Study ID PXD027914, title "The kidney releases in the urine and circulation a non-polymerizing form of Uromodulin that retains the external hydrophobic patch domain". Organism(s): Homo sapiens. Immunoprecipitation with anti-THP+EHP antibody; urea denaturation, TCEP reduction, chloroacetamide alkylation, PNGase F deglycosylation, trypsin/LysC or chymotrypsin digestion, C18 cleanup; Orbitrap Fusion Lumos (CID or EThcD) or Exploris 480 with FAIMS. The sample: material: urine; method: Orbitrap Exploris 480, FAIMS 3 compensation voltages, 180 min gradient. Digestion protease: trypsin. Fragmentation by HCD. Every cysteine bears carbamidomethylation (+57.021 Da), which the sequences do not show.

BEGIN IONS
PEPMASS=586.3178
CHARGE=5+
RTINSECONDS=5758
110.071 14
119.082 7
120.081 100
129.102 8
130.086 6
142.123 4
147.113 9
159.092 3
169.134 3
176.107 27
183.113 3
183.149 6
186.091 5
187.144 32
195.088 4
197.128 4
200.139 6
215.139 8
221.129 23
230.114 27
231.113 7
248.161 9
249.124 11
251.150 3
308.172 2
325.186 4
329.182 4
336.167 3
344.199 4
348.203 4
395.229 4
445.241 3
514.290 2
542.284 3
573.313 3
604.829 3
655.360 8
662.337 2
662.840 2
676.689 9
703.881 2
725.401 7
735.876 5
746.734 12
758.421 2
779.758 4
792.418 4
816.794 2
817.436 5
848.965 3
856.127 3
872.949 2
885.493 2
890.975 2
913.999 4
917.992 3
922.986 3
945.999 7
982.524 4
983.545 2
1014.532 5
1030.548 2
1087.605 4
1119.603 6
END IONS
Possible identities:
* FTITQVPIHGHLLFN(+0.98)NTRPVM(+15.99)VFTK	fair
* FTITQVPIHGHLLFNN(+0.98)TRPVM(+15.99)VFTK	speculative
* FTITQVPIHGHLLFN(+0.98)NTRP(+15.99)VMVFTK	speculative
Protein match: FRAS1-related extracellular matrix protein 2 (FREM2, Q5SZK8)
Protein positions: 1570-1594
Protein's organism: Homo sapiens
Neutral mass: 2926.553 Da
Fragment annotation, taking the likeliest candidate:
imm F	120.081
internal TI-CO	187.144
internal TQ	230.114
a2	221.129
imm H	110.071
y19 3+	746.734
b2	249.124
y17 3+	676.689
y1	147.113
y2	248.161
y1-H2O	129.102
internal TI	215.139
b2-H2O	231.113
y16 2+	945.999
y1-NH3	130.086
y19 2+	1119.603
y12 2+	735.876
y17 2+	1014.532
y16-CH4SO 2+	913.999
internal QVP	325.186
internal HG	195.088
internal TQV	329.182
y3	395.229
internal VP	197.128
y13 2+	792.418
y20 3+	779.758
y19-CH4SO 2+	1087.605
internal PIH	348.203
b3-H2O	344.199
y17-CH4SO 2+	982.524
y10 2+	604.829
y14 2+	848.965
y22 3+	856.127
internal PIHGH	542.284
b4-H2O	445.241
internal VP-CO	169.134
internal IH	251.150
internal IHG	308.172
y11 2+ isotope	662.840
y11 2+	662.337
y12-CH4SO 2+	703.881